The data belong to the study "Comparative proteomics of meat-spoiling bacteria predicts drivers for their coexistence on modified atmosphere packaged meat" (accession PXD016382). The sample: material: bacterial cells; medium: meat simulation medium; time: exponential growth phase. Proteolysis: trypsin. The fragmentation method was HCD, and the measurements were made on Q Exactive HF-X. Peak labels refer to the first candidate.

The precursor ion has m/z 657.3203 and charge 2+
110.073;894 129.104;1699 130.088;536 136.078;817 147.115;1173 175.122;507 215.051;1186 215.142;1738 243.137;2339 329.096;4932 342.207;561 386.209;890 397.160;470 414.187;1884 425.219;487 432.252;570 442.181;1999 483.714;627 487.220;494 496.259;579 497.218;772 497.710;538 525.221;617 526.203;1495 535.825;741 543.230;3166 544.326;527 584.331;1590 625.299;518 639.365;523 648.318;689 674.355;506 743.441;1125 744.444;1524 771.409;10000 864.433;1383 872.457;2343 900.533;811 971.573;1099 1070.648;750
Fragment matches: y1-18 (129.104); y1-17 (130.088); y1 (147.115); b2 (215.051); internal-LT (215.142); b3 (329.096); y7(2+) (386.209); a4 (414.187); internal-PAQQ (425.219); b4 (442.181); internal-PAQQA (496.259); b5-18 (525.221); b5-17 (526.203); b5 (543.230); internal-PAQQAE (625.299); prec-18(2+) (648.318); y6 (674.355); y7 (771.409); y8 (872.457)
Likeliest peptide: C[+39.9949]ANLTPAQQAEK - 0.75; another sequence or form - 0.25
Neutral mass: 1312.626 Da